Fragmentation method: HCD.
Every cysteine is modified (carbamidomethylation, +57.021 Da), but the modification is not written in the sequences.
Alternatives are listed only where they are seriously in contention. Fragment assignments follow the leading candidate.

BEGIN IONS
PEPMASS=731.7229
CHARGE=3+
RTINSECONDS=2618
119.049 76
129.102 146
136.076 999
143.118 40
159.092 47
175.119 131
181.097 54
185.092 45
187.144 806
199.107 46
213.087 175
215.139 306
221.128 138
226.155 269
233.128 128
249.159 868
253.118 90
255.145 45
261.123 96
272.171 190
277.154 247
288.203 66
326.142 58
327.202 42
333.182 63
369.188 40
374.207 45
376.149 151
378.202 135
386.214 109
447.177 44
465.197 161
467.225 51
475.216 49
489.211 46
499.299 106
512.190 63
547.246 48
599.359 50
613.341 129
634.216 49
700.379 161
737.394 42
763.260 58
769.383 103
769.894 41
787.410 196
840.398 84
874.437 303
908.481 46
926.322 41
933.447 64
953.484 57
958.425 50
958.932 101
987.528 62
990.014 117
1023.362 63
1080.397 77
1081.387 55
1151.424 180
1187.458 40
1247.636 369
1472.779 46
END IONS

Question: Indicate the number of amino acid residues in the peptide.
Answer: It contains 19 residues.

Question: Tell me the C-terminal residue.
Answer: R, that is, arginine.

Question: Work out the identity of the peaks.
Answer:
y1	175.119
y2	272.171
y3	386.214
y4	499.299
y5	613.341
y6	700.379
y7	787.410
y8	874.437
y9	987.528
y11	1247.636
y13	1472.779
y16++	908.481
y17++	990.014
b2	215.139
b3	378.202
y2-NH3	255.145
y3-NH3	369.188
a2	187.144
int. TP-H2O	181.097
int. TP	199.107
int. PK	226.155
int. PY-CO	233.128
int. LY-CO	249.159
int. PY	261.123
int. LY	277.154
int. TPK	327.202
int. PYI	374.207
int. PKPYI	599.359
Imm-Y	136.076

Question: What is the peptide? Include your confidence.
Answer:
1. TLYLETPKPYISSSNLNPR	99%

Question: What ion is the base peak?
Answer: Ion: Imm-Y. m/z: 136.076. Corresponds to the immonium ion of tyrosine.

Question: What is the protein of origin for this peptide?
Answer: Pregnancy-specific beta-1-glycoprotein 9 (PSG9, Q00887), residues 141 to 159.

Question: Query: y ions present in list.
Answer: y1, y2, y3, y4, y5, y6, y7, y8, y9, y11, y13, y16 and y17.